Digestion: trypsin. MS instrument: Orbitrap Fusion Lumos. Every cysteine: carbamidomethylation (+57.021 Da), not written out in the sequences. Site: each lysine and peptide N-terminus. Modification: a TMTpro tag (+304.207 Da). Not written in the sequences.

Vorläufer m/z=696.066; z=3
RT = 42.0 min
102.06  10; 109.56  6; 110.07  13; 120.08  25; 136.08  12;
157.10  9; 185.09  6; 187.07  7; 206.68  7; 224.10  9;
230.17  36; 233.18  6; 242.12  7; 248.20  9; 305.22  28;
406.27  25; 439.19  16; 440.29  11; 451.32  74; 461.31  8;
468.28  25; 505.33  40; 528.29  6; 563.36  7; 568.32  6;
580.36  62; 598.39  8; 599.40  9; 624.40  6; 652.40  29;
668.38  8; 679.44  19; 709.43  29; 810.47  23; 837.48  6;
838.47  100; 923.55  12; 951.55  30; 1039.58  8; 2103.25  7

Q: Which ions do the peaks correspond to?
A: y(1) at 451.32, y(2) at 580.36, y(3) at 679.44, y(9)^2 at 568.32, b(1) at 406.27, b(2) at 505.33, b(3) at 652.40, b(4) at 709.43, b(5) at 838.47, b(6) at 951.55, a(3) at 624.40, a(5) at 810.47, internal PS-28 at 157.10, internal PS at 185.09, internal GE at 187.07, internal PSG-18 at 224.10, internal PSG at 242.12, imm E at 102.06, imm F at 120.08, whole tag at 305.22

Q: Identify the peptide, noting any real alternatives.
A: TVFGELPSGGGTVEK, probability 0.99

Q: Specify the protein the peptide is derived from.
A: Galactose mutarotase (Galm, Q8K157), residues 7 to 21.

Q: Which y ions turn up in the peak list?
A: y1, y2, y3 and y9.

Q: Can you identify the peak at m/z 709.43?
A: m/z 709.43 is identified as b(4), representing the first 4 residues (TVFG), charge 1+.